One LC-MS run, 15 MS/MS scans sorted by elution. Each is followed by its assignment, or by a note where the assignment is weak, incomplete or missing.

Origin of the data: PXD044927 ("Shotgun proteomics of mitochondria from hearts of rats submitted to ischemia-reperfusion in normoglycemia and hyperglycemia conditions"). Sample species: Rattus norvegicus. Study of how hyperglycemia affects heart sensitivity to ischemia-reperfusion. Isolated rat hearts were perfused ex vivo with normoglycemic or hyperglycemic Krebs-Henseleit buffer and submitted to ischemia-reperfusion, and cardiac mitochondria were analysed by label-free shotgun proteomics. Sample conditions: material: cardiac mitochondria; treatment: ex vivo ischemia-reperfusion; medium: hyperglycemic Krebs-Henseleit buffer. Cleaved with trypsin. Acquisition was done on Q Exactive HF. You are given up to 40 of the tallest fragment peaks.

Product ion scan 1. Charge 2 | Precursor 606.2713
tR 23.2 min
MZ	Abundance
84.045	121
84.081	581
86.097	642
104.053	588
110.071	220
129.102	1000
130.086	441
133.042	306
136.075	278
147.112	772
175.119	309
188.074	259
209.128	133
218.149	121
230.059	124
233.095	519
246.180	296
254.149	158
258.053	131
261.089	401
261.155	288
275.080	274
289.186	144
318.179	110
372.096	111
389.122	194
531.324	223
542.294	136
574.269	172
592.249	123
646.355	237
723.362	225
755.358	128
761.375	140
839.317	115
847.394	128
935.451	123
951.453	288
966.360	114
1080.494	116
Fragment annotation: {"129.102": "y1-H2O", "147.112": "y1", "104.053": "imm. M", "84.081": "imm. K-NH3", "233.095": "a2", "130.086": "y1-NH3", "261.089": "b2", "246.180": "y2", "951.453": "y7", "646.355": "y5", "531.324": "y4", "847.394": "y6-NH3", "84.045": "imm. E-H2O", "1080.494": "y8", "966.360": "b7"}
Top candidate: MESW[Dioxidation]DREVK
Posterior probability: 0.90
Elemental formula: C50H78N14O19S | Cleavages seen: 6 of 8 | Protein's organism: Rattus norvegicus | Neutral mass: 1210.528 Da | Residues the ladder does not order: S3-W4, R6-E7

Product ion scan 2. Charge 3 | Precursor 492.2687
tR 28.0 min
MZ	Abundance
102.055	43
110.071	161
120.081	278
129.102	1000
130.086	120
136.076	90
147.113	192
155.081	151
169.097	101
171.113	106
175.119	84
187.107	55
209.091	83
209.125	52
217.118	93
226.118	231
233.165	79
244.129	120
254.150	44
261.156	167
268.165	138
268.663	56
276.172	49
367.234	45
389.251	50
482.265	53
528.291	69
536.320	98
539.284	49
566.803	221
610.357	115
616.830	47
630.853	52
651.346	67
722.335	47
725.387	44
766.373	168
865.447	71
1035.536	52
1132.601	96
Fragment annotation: {"129.102": "y1-H2O", "120.081": "imm. F", "566.803": "y10++", "147.113": "y1", "766.373": "y6", "261.156": "y2", "155.081": "internal PG", "268.165": "internal PGL", "244.129": "y2-NH3", "130.086": "y1-NH3", "610.357": "b6", "171.113": "internal GL", "536.320": "y4", "1132.601": "y10", "865.447": "y7", "651.346": "y5", "268.663": "y4++", "187.107": "a2", "630.853": "y11++", "389.251": "y3", "276.172": "internal FK", "367.234": "internal PGLV"}
Top candidate: VDKPGLVDDFKNK
Posterior probability: 0.99
Elemental formula: C66H107N17O21 | Cleavages seen: 9 of 12 | Neutral mass: 1473.784 Da | Peptide ends: one end was not made by the enzyme | Residues the ladder does not order: V1-D2, P4-L6

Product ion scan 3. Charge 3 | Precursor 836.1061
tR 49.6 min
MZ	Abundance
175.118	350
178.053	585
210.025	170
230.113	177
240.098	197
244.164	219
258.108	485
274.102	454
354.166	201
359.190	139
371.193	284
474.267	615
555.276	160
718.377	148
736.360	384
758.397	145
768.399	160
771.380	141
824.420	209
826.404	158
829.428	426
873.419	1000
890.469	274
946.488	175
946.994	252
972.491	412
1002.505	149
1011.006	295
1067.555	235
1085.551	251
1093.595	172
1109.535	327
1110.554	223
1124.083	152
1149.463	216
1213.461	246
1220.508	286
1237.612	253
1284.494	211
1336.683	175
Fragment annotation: {"873.419": "y7", "474.267": "y4", "258.108": "b2", "829.428": "prec-H2O+++", "972.491": "y8", "736.360": "y6", "175.118": "y1", "1109.535": "y9", "1011.006": "y17++", "371.193": "b3", "1237.612": "y10", "946.994": "y16++ isotope", "1067.555": "y18++", "354.166": "b3-NH3", "240.098": "b2-H2O", "230.113": "a2", "1336.683": "y11", "946.488": "y16++", "555.276": "y9++", "1124.083": "y19++", "1002.505": "y17-NH3++", "718.377": "y12++", "758.397": "b13-NH3++"}
Top candidate: QEILENKDVVVQHVHFDGLER at M+2
Posterior probability: 0.99
Elemental formula: C110H174N32O35 | Cleavages seen: 13 of 20 | Protein's organism: Rattus norvegicus | Neutral mass: 2505.296 Da (M+2 peak) | Residues the ladder does not order: Q1-E2, N6-V9, F16-D17, G18-E20

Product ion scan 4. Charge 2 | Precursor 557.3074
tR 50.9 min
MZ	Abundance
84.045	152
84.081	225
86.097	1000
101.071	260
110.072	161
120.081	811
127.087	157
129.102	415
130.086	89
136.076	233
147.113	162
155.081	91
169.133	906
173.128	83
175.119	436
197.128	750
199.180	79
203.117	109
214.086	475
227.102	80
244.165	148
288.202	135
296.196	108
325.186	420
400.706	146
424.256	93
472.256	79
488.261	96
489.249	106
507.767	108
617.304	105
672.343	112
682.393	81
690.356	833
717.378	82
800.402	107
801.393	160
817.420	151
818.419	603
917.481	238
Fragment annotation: {"86.097": "imm. L/I", "169.133": "a2", "690.356": "y5", "197.128": "b2", "818.419": "y6", "175.119": "y1", "325.186": "internal PVQ", "101.071": "imm. Q", "917.481": "y7", "801.393": "y6-NH3", "84.045": "imm. Q-NH3", "400.706": "y6-H2O++", "288.202": "y2", "672.343": "y5-H2O", "296.196": "b3", "507.767": "y8++", "800.402": "y6-H2O", "489.249": "y3-NH3", "488.261": "y3-H2O", "424.256": "b4"}
Top candidate: VPVQPSW[Dioxidation]LR
Posterior probability: 0.85
Elemental formula: C51H80N14O14 | Cleavages seen: 6 of 8 | Protein's organism: Rattus norvegicus | Neutral mass: 1112.600 Da | Residues the ladder does not order: P5-W7

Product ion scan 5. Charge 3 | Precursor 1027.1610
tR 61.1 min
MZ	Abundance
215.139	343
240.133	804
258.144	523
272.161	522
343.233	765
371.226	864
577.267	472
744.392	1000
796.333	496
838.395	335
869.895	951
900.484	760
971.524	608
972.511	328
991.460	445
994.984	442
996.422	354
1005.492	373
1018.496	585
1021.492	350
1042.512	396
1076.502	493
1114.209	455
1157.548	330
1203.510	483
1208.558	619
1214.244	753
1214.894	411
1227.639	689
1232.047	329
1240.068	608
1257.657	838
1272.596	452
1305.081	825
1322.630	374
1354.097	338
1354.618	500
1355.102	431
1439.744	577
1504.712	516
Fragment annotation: {"744.392": "y8", "371.226": "b4", "240.133": "b3-H2O", "343.233": "a4", "900.484": "y10", "1240.068": "y24++", "971.524": "y11", "258.144": "b3", "272.161": "internal TGL", "1354.097": "y26++"}
Top candidate: VTGLVEGNEYEFHVM[Oxidation]AENAAGVGPASGISR at M+2
Posterior probability: 0.50
Not ruled out: VTGLVEGNEYEFHVM[Oxidation]AEN[Deamidated]AAGVGPASGISR at M+1 (prob. 0.05)
Deamidation and a 13C precursor both add about 1 Da.
Neutral mass: 3078.461 Da (M+2 peak)

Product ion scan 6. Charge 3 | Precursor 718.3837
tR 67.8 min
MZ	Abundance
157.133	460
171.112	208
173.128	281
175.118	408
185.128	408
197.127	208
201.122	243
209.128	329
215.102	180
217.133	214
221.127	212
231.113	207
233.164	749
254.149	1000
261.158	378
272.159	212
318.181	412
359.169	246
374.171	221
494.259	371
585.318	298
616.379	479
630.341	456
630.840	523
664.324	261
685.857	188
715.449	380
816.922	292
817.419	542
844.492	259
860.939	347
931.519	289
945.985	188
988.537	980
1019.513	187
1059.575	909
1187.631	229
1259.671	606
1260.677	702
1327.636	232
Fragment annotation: {"233.164": "a2", "1260.677": "y10 isotope", "1259.671": "y10", "817.419": "y13++ isotope", "630.840": "y10++ isotope", "630.341": "y10++", "318.181": "b3", "175.118": "y1", "261.158": "b2", "816.922": "y13++", "374.171": "internal PFE", "685.857": "y11-H2O++"}
Top candidate: LFGLSPFEPWTTKDKVER at M+3
Posterior probability: 0.90
Elemental formula: C101H152N24O28 | Cleavages seen: 5 of 17 | Protein's organism: Rattus norvegicus | Neutral mass: 2152.129 Da (M+3 peak) | Residues the ladder does not order: L1-F2, L4-S5, P6-E8, P9-E17

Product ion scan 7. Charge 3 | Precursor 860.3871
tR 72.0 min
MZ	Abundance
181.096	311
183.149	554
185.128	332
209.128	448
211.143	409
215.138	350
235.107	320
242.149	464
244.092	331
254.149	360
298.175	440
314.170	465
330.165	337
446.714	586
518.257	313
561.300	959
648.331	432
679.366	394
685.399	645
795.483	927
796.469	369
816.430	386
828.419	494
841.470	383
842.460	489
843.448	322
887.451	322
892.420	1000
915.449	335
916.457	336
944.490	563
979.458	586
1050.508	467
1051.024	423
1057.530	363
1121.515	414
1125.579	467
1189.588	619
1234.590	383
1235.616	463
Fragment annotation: {"892.420": "y8", "561.300": "y5", "1189.588": "y11", "446.714": "y8++", "979.458": "y9", "828.419": "y8-CH4SO", "298.175": "internal PLS", "648.331": "y6", "916.457": "y9-CH4SO isotope", "915.449": "y9-CH4SO", "235.107": "b2"}
Top candidate: YAYFN[Deamidated]GC[Nethylmaleimide]SSPTAPLSPM[Oxidation]SPPGYK at M+2
Posterior probability: 0.70
Not ruled out: YAYFNGC[Nethylmaleimide]SSPTAPLSPM[Oxidation]SPPGYK at M+3 (prob. 0.20)
Deamidation and a 13C precursor both add about 1 Da.
Protein's organism: Rattus norvegicus | Neutral mass: 2578.139 Da (M+2 peak)

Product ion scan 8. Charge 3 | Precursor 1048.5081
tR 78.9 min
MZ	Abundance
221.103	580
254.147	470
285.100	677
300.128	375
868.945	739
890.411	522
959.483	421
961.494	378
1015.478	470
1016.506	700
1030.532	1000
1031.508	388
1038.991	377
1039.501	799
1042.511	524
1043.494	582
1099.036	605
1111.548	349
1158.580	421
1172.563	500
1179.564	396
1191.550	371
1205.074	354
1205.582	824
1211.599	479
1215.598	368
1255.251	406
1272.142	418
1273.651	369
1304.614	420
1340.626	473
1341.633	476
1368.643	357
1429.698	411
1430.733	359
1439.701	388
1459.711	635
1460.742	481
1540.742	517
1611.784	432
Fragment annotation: {"1030.532": "y9", "285.100": "b2", "1459.711": "y12", "221.103": "b2-CH4SO", "959.483": "y8", "1272.142": "y22++", "1429.698": "y25++", "1273.651": "y11", "1215.598": "y21++"}
Top candidate: M[Oxidation]HGEELAN[Deamidated]DELLQSVWDKAGIQWEAQK at M+1
Posterior probability: 0.35
Not ruled out: M[Oxidation]HGEELANDELLQSVWDKAGIQWEAQK at M+2 (prob. 0.20); M[Oxidation]HGEELANDELLQ[Deamidated]SVWDKAGIQWEAQK at M+1 (prob. 0.10)
Deamidation and a 13C precursor both add about 1 Da.
Neutral mass: 3142.502 Da (M+1 peak)

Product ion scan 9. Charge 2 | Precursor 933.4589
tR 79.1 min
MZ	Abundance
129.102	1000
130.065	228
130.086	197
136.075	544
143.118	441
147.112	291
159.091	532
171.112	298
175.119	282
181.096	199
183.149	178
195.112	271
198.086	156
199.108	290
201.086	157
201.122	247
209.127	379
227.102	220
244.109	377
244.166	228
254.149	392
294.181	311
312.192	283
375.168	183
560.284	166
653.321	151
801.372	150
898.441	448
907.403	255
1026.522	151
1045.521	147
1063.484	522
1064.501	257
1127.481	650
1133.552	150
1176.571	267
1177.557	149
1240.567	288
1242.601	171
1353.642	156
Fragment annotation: {"129.102": "y1-H2O", "1127.481": "y9", "136.075": "imm. Y", "159.091": "imm. W", "1063.484": "y9-CH4SO", "244.109": "b2", "294.181": "internal PTL-H2O", "147.112": "y1", "1240.567": "y10", "312.192": "internal PTL", "1176.571": "y10-CH4SO", "907.403": "y7", "130.086": "y1-NH3", "375.168": "y2", "1353.642": "y11"}
Top candidate: GWAPTLIGYSM[Oxidation]QGLC[Nethylmaleimide]K
Posterior probability: 0.85
Elemental formula: C84H128N20O24S2 | Cleavages seen: 7 of 15 | Protein's organism: Rattus norvegicus | Neutral mass: 1864.903 Da | Residues the ladder does not order: G1-W2, A3-T5, G8-Y9, S10-L14

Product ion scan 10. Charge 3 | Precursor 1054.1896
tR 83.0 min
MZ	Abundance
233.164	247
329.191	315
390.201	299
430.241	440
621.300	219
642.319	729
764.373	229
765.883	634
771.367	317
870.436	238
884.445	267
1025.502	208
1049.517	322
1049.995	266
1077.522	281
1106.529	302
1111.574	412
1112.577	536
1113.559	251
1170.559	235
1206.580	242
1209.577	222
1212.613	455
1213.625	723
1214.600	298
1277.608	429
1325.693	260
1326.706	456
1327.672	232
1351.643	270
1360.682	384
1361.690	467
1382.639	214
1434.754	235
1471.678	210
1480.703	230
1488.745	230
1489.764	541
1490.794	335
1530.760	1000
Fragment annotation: {"1530.760": "y14", "765.883": "y14++", "1277.608": "y11", "1106.529": "y19++", "1077.522": "y9", "1049.995": "y18++", "1206.580": "y10", "1170.559": "y20++", "1327.672": "b23++", "1480.703": "y25++", "764.373": "y6", "621.300": "internal PVFNY", "1382.639": "y23++", "1471.678": "y25-H2O++"}
Top candidate: SIPVFNYQLYFQ[Deamidated]EPGVAEAELEKNMSR
Posterior probability: 0.75
Not ruled out: SIPVFNYQLYFQEPGVAEAELEKNMSR at M+1 (prob. 0.05)
Deamidation and a 13C precursor both add about 1 Da.
Neutral mass: 3159.547 Da

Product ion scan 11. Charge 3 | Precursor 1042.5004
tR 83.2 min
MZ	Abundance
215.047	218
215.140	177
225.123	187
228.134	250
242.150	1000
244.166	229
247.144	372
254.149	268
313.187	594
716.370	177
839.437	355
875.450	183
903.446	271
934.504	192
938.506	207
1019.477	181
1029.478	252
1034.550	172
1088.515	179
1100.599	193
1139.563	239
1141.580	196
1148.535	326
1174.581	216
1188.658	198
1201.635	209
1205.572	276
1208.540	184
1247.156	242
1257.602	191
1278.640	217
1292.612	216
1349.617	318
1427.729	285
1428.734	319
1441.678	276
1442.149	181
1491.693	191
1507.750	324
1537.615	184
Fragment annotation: {"242.150": "b2", "313.187": "b3", "839.437": "y7", "1205.572": "y20++", "938.506": "y8", "1188.658": "y10", "225.123": "b2-NH3"}
Top candidate: IQAIDATDSC[Nethylmaleimide]IMDIGFDHLVGLEHVER at M+3
Posterior probability: 0.90
Elemental formula: C135H212N36O45S2 | Cleavages seen: 6 of 26 | Protein's organism: Rattus norvegicus | Neutral mass: 3124.479 Da (M+3 peak) | Residues the ladder does not order: I1-Q2, I4-T7, D8-D17, H18-L19, G21-R27

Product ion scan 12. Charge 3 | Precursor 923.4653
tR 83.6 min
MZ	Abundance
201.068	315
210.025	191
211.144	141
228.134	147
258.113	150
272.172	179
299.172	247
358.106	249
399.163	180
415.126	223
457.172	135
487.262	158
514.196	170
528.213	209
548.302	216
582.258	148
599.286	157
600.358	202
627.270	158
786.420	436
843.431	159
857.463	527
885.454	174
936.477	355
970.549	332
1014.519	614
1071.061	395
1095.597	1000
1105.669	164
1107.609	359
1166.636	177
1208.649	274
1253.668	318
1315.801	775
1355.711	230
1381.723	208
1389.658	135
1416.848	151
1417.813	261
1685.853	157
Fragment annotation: {"1014.519": "y18++", "857.463": "y7", "786.420": "y6", "1071.061": "y19++", "1107.609": "y9", "936.477": "y16++", "970.549": "y8", "1208.649": "y10", "358.106": "internal C[Nethylmaleimide]E", "1355.711": "y11", "415.126": "internal GC[Nethylmaleimide]E", "528.213": "b4", "600.358": "y5", "399.163": "b3", "272.172": "y2", "514.196": "internal GC[Nethylmaleimide]EV", "843.431": "y14++", "627.270": "b5", "487.262": "y4", "599.286": "a5", "1685.853": "y14", "228.134": "internal IN", "457.172": "internal C[Nethylmaleimide]EV"}
Top candidate: LGC[Nethylmaleimide]EVLGVSVDSQFTHLAWINTPR at M+1
Posterior probability: 0.99
Elemental formula: C124H191N33O37S | Cleavages seen: 15 of 23 | Neutral mass: 2767.374 Da (M+1 peak) | Residues the ladder does not order: L1-C3, G7-V8, S9-V10, D11-Q13, N21-T22, P23-R24

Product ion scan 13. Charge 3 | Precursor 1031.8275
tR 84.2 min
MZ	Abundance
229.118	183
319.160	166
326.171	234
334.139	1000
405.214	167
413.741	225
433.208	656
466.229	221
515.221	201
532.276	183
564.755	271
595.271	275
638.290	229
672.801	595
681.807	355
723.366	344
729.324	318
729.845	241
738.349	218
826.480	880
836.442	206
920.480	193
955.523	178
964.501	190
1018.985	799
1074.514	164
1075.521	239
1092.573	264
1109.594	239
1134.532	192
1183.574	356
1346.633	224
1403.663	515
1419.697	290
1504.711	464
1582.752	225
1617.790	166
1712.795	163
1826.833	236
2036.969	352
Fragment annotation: {"334.139": "b3", "1018.985": "y16++", "433.208": "b4", "2036.969": "y16", "723.366": "y6", "1419.697": "y11", "595.271": "y5", "1092.573": "y9", "1826.833": "y14", "326.171": "internal PID", "1582.752": "y12", "466.229": "y4", "836.442": "y7", "964.501": "y8", "532.276": "b5", "229.118": "internal EV", "405.214": "a4", "319.160": "y3"}
Top candidate: GFEVVYMTEPIDEYC[Nethylmaleimide]VQQLKEFDGK at M+1
Posterior probability: 0.90
Elemental formula: C140H206N30O45S2 | Cleavages seen: 14 of 24 | Neutral mass: 3092.461 Da (M+1 peak) | Residues the ladder does not order: G1-E3, Y6-E9, P10-I11, D12-E13, C15-V16, D23-K25

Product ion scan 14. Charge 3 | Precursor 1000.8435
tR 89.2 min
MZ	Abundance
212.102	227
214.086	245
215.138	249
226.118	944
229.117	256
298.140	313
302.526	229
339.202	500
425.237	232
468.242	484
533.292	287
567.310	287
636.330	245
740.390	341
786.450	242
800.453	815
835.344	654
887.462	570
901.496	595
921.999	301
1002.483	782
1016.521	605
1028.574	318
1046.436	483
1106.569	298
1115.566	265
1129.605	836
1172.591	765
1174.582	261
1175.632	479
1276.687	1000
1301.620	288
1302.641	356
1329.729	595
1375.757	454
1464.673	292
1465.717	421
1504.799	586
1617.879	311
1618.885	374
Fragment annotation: {"1129.605": "y11", "800.453": "y8", "835.344": "b6", "1016.521": "y10", "901.496": "y9", "1329.729": "y13", "339.202": "internal QLP", "1046.436": "b8", "533.292": "y5", "636.330": "internal PNPVLD", "425.237": "internal PVLD"}
Top candidate: FM[Oxidation]C[Nethylmaleimide]AQLPNPVLDSISIIDTPGILSGEK at M+1
Posterior probability: 0.90
Elemental formula: C133H215N31O43S2 | Cleavages seen: 8 of 26 | Protein's organism: Rattus norvegicus | Neutral mass: 2999.509 Da (M+1 peak) | Residues the ladder does not order: F1-L6, P7-N8, P9-I14, S15-I16, P20-I22, L23-K27

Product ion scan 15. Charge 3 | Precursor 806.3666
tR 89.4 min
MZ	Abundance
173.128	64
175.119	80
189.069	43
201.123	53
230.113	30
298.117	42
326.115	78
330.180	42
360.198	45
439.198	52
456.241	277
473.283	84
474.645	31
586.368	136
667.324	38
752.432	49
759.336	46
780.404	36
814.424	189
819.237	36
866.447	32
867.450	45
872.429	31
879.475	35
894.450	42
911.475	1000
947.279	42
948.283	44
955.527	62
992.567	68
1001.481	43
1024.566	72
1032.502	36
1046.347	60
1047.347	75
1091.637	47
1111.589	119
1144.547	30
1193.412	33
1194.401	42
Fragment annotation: {"911.475": "y7", "456.241": "y7++", "814.424": "y6", "586.368": "y5", "1111.589": "y9", "473.283": "y4", "175.119": "y1", "326.115": "internal PC[Nethylmaleimide]", "1047.347": "b9 isotope", "1024.566": "y8", "173.128": "internal LS-CO", "1046.347": "b9", "201.123": "internal LS", "439.198": "internal LPC[Nethylmaleimide]", "360.198": "y3", "948.283": "b8 isotope", "189.069": "b2", "947.279": "b8", "894.450": "y7-NH3", "1193.412": "b10"}
Top candidate: GMYGIENEVFLSLPC[Nethylmaleimide]ILNAR with an iron(III) ion in place of three protons (+52.911 Da); the site is not settled
Posterior probability: 0.90
Protein's organism: Rattus norvegicus | Neutral mass: 2416.078 Da